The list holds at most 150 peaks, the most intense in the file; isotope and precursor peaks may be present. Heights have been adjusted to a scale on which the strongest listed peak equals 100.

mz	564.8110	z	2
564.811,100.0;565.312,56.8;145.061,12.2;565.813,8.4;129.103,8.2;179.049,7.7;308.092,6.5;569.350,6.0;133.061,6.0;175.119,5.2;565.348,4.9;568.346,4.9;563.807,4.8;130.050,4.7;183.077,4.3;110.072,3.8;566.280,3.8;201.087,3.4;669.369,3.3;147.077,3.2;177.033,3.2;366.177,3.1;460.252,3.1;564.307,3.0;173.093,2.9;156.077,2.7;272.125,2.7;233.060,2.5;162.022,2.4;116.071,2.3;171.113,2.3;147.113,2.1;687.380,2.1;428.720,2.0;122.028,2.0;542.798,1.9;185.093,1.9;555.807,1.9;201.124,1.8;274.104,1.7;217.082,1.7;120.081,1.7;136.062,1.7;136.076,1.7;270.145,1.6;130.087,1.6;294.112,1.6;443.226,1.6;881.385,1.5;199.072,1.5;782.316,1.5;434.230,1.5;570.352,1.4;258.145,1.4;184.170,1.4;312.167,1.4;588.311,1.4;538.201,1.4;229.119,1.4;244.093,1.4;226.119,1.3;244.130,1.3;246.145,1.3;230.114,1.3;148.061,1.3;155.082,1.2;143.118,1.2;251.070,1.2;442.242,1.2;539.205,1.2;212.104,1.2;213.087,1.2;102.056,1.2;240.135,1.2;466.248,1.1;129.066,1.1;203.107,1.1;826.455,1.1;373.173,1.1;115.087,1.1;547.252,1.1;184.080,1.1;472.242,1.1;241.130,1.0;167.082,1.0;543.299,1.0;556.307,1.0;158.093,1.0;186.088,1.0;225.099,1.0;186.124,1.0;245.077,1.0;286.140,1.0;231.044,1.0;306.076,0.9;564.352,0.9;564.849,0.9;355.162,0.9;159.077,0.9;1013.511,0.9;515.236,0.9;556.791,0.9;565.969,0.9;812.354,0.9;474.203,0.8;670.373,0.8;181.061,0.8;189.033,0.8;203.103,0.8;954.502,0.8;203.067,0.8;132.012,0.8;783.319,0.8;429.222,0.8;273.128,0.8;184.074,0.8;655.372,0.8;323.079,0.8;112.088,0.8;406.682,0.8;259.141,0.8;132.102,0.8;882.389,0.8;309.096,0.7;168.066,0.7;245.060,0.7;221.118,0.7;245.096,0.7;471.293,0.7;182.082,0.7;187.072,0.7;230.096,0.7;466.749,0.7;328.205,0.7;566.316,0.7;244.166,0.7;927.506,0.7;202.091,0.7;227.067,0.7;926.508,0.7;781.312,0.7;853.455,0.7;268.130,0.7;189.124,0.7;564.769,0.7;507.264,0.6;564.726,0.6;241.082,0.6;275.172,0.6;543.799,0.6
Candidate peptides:
- [Acetyl]-AATRVQPSTR	probable
Modifications: acetylation on the N-terminus
Molecular formula: C46H81N17O16
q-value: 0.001
Protein match: Aldehyde dehydrogenase family 16 member A1 (Aldh16a1, Q571I9)
Position in protein: 2-11
Taxon: Mus musculus
Neutral mass: 1127.607 Da
Stretches of unproven order: A1-A2, P7-S8
Ion assignments: Imm-R-NH3 = 112.088, y1-NH3 = 158.093, b2-H2O = 167.082, y1 = 175.119, b2 = 185.093, a3 = 258.145, y2-NH3 = 259.141, b3-H2O = 268.130, b3 = 286.140, b4 = 442.242, y4-NH3 = 443.226, y4 = 460.252, precursor-H2O^2 = 555.807, precursor-H2O^2 13C = 556.307, precursor^2 = 564.811, precursor^2 13C = 565.312, precursor^2 13C2 = 565.813, precursor^2 13C3 = 566.316, y5 = 588.311, b6 = 669.369, b6 13C = 670.373, y6 = 687.380, y7-NH3 = 826.455, b8 = 853.455, a9 = 926.508, y8-NH3 = 927.506, b9 = 954.502

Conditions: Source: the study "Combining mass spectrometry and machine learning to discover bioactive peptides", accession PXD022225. Organism: Mus musculus. Experimental condition: material: liver; strain: C57BL/KS; genotype: Lepr db/+; health: lean control; time: age 15 weeks. The experiment did not involve protease digestion of the sample. Fragment ions were generated by HCD.